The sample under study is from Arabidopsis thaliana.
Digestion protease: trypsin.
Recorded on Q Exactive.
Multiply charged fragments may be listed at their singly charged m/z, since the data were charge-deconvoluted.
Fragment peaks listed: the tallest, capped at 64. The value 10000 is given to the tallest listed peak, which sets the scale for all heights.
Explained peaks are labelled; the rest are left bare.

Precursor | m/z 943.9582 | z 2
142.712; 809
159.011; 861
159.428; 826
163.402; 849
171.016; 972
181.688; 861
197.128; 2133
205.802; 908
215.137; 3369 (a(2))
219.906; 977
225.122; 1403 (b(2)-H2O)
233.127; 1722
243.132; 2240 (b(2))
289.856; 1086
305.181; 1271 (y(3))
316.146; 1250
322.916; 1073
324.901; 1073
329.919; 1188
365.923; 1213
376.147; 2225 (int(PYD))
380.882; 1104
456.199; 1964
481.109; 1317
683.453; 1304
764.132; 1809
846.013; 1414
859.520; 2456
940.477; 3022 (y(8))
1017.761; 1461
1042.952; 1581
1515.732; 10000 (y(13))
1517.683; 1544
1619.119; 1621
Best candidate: ELEPYDSILYEMVASK 90%
Formula: C85H131N17O29S | Error: -0.0 ppm | Explained intensity: 40% | Bonds covered: 4 of 15 | Order not fixed by the main ion series: E1-L2, P4-I8, L9-V13, A14-K16